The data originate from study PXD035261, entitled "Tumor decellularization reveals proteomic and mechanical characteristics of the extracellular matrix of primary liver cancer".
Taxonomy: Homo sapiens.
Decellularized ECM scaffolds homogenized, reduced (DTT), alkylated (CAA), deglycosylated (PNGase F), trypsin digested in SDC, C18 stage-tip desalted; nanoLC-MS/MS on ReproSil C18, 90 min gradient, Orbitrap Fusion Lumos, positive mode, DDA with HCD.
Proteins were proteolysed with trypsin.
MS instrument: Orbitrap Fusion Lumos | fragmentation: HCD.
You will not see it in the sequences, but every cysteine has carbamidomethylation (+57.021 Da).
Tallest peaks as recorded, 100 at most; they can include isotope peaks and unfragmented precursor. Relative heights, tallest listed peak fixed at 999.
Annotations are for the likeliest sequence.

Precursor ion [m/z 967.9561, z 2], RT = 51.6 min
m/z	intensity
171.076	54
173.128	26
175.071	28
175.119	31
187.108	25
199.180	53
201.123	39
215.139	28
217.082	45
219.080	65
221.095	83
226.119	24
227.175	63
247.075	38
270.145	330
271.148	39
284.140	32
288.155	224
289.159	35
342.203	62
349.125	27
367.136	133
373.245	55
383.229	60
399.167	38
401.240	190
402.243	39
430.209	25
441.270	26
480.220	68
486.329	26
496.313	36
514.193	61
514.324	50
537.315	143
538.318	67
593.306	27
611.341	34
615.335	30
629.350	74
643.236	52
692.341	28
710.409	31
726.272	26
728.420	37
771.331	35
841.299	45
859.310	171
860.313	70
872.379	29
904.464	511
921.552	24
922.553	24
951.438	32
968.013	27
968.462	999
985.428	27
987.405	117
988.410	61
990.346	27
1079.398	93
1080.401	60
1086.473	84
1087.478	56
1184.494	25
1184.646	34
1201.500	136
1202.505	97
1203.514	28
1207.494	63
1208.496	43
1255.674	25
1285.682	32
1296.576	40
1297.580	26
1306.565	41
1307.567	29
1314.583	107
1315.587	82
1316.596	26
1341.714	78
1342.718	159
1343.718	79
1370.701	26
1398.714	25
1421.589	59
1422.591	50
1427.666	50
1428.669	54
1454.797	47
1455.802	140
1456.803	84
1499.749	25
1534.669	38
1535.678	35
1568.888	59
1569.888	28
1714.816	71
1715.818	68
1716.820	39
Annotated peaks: 221.10 -> y2 +MA, 1079.40 -> y9, 1207.49 -> y10 +K, 1306.57 -> y11 +V, 1421.59 -> y12 +D, 1534.67 -> y13 +L, 175.07 -> b2 +SS, 288.16 -> b3 +I, 401.24 -> b4 +L, 514.32 -> b5 +L, 629.35 -> b6 +D, 728.42 -> b7 +V, 1714.82 -> b15, 270.15 -> b3-H2O, 383.23 -> b4-H2O, 496.31 -> b5-H2O, 611.34 -> b6-H2O, 710.41 -> b7-H2O, 373.25 -> a4, 486.33 -> a5, 342.20 -> LLD internal, 399.17 -> PWD internal, 441.27 -> LLDV internal, 514.19 -> PWDD internal, 643.24 -> PWDDE internal, 271.15 -> b3-H2O iso1, 289.16 -> b3 iso1, 402.24 -> b4 iso1, 1080.40 -> y9 iso1, 1208.50 -> y10 iso1, 1307.57 -> y11 iso1, 1422.59 -> y12 iso1, 1535.68 -> y13 iso1, 1715.82 -> b15 iso1, 1716.82 -> b15 iso2
Interpretation: SSILLDVKPWDDETDMA
Chance of being right: 99%
Modifications: none
Molecular formula: C84H131N19O31S
Theoretical neutral mass: 1933.8979 Da
Precursor mass error: -0.1 ppm
Matched intensity: 32%
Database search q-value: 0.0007